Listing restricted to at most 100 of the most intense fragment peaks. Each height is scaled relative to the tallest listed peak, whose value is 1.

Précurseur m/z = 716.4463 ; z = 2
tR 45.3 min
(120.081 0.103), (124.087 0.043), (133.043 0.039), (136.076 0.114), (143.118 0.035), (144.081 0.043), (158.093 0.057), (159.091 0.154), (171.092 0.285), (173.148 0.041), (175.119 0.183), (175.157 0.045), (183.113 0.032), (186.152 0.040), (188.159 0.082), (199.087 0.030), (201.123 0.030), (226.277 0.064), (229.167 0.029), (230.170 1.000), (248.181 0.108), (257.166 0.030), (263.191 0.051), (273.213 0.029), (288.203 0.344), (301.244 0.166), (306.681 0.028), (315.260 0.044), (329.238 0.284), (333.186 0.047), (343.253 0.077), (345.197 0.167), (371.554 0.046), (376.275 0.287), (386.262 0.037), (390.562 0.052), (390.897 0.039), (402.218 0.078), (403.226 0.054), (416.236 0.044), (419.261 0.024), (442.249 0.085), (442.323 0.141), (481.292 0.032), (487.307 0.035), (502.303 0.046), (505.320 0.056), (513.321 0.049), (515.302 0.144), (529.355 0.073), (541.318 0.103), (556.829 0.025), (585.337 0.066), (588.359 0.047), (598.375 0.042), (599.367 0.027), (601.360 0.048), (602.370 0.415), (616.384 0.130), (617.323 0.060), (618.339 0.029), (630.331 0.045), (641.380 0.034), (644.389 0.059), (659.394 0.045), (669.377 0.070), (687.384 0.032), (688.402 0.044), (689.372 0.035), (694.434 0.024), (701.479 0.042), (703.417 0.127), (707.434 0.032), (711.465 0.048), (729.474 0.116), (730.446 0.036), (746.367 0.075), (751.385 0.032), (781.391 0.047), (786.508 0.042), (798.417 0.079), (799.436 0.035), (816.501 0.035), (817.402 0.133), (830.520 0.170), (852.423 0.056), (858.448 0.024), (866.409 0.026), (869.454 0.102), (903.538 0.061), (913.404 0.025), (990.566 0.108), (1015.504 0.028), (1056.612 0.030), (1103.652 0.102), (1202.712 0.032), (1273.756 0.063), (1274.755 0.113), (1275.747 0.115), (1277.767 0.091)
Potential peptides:
1. [TMT6plex]-VLSSLTPEK[TMT6plex]	0.99
Modifications: a TMT 6/10/11-plex tag on the N-terminus and a TMT 6/10/11-plex tag on K9
Chemical formula: C59[13C]8H116N12[15N]2O19
Precursor error: +2.1 ppm
Protein: Protein arginine N-methyltransferase 9 (PRMT9, Q6P2P2)
Protein positions: 544-552
Measured neutral mass: 1430.878 Da
Order not fixed by the main ion series: none
Labelled peaks: {"376.275": "y1", "505.320": "y2", "602.370": "y3", "703.417": "y4", "816.501": "y5", "903.538": "y6", "990.566": "y7", "1103.652": "y8", "329.238": "b1", "442.323": "b2", "529.355": "b3", "616.384": "b4", "729.474": "b5", "830.520": "b6", "1056.612": "b8", "487.307": "y2-18", "585.337": "y3-17", "598.375": "b4-18", "711.465": "b5-18", "301.244": "a1", "701.479": "a5", "707.434": "precursor-18^2", "230.170": "cleaved tag"}

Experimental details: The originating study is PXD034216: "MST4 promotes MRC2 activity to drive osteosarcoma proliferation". Sample origin: Homo sapiens. Conditions of this sample: strain: SaOS-2; material: osteosarcoma cells; tmt mix: MST4 overexpression and empty vector control, three replicates each. Protein digestion was performed with trypsin. Spectra from Orbitrap Fusion, fragmentation method HCD.